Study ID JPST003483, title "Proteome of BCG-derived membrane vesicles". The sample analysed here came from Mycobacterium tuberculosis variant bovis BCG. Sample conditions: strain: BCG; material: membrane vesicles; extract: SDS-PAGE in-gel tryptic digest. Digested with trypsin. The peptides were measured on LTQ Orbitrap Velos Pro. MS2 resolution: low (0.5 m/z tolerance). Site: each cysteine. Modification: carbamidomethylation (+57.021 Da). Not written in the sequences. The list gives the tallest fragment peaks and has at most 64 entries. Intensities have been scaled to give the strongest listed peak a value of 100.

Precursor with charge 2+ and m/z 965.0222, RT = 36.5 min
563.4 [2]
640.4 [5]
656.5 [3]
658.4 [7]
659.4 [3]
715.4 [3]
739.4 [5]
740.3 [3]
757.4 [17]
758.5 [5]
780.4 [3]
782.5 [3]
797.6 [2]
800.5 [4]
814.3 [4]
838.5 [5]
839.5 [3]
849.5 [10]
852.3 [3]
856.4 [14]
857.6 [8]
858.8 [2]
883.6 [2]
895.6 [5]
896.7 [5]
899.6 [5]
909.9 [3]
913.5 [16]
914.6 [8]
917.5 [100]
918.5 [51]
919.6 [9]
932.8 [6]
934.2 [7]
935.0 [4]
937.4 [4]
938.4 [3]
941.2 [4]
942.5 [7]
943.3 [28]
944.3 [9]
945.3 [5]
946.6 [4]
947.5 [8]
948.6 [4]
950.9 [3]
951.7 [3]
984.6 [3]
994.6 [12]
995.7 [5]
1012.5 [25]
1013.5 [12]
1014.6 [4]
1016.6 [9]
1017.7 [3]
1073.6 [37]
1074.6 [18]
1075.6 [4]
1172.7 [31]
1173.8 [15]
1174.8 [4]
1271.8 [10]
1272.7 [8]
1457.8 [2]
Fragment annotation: 563.4 (y5), 917.5 (y9), 1016.6 (y10), 1073.6 (y11), 1172.7 (y12), 1271.8 (y13), 1457.8 (y14), 757.4 (b7), 856.4 (b8), 913.5 (b9), 1012.5 (b10), 899.6 (y9-H2O), 640.4 (b6-H2O), 739.4 (b7-H2O), 838.5 (b8-H2O), 895.6 (b9-H2O), 994.6 (b10-H2O), 984.6 (a10), 740.3 (b7-H2O isotope), 758.5 (b7 isotope), 857.6 (b8 isotope), 914.6 (b9 isotope), 918.5 (y9 isotope), 995.7 (b10-H2O isotope), 1013.5 (b10 isotope), 1017.7 (y10 isotope), 1074.6 (y11 isotope), 1173.8 (y12 isotope), 1272.7 (y13 isotope)
Matches:
#1 VGVDTWVVGVPGSLTVDTK [90%]
Mods: none | Formula: C87H141N21O28 | Precursor mass error: +2.3 ppm | Bonds covered: 7 of 18 | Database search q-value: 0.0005 | Protein match: UPF0749 protein Rv1825 (Rv1825, P9WFG3) | Residues: 210-228 | Measured neutral mass: 1928.030 Da | Stretches of unproven order: V1-T5, P11-L14, T15-K19